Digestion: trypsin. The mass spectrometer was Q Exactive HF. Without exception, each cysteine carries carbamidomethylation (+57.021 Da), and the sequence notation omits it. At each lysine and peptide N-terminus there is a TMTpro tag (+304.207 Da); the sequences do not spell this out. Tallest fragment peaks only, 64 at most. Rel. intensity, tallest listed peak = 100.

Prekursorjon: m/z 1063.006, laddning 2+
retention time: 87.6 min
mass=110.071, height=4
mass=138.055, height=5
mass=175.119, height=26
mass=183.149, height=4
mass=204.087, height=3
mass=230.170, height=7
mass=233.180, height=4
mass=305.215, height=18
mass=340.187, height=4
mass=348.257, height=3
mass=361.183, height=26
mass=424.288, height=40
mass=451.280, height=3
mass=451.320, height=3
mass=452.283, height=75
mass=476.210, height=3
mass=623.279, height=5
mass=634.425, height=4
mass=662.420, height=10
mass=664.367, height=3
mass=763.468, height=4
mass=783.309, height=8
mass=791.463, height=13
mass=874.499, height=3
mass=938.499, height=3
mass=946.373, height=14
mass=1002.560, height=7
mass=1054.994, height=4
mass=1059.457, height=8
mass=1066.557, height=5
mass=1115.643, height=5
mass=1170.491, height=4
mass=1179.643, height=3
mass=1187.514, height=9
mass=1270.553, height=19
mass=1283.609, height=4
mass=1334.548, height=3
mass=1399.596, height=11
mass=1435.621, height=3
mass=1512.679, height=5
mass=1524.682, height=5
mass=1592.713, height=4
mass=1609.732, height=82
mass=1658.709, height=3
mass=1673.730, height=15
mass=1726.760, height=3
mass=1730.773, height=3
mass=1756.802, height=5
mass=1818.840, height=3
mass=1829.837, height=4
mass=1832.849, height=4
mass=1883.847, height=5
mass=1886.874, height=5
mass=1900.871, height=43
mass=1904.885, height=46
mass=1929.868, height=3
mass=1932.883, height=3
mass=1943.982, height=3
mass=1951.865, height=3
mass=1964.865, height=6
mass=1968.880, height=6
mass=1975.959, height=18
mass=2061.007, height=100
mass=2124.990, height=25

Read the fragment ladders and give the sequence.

Precursor: m/z 1063.006; charge: 2+; neutral mass: 2123.997 Da.

From the C-terminus, the y series, with water plus one proton (19.018) as its origin:
y1 175.119: +156.101 = R
y? 361.183: +186.064 = a gap that may be W, or A + D, or E + G (this step gives no order)
y? 476.210: +115.027 = D
y? 623.279: +147.069 = F
y? 783.309: +160.030 = C(+57.02)
y? 946.373: +163.064 = Y
y? 1059.457: +113.084 = L/I
y? 1187.514: +128.057 = Q
y? 1334.548: +147.034 = M(+15.99)
y? 1673.730: +339.182 = a gap that this step does not resolve
MH+ minus the last y ion: 451.27 = F with the terminal +304.21

We read the b series from the N-terminus, starting from a proton (1.007):
b1 452.283: +451.276 = F with the terminal +304.21
b3 662.420: +210.137 = a gap that may be L/I + P (this step gives no order)
b4 791.463: +129.043 = E
b5 938.499: +147.036 = M(+15.99)
b6 1066.557: +128.058 = Q
b7 1179.643: +113.086 = L/I

Sequence with mass gaps: F<210.137>EM(+15.99)QLYCFD<186.064>R. Any L could be I.

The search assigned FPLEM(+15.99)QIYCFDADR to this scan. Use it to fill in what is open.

210.137: PL, 210.137 by calculation
186.064: AD, 186.064 by calculation
The whole peptide comes to 2123.998 Da, against 2123.997 measured.

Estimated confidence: confident
Peak assignments: 1609.732 y13-CH4SO; 452.283 b1; 424.288 a1; 175.119 y1; 361.183 y3; 1270.553 y10-CH4SO; 305.215 tag ion; 1673.730 y13; 946.373 y7; 791.463 b4; 1399.596 y11-CH4SO; 662.420 b3; 1187.514 y9; 1059.457 y8; 783.309 y6; 1002.560 b6-CH4SO; 1115.643 b7-CH4SO; 1066.557 b6; 1512.679 y12-CH4SO; 623.279 y5; 763.468 a4; 634.425 a3; 1170.491 y9-NH3; 340.187 internal PLE; 1334.548 y10; 476.210 y4; 874.499 b5-CH4SO; 1179.643 b7; 1932.883 b13-H2O; 1818.840 b12-NH3; 938.499 b5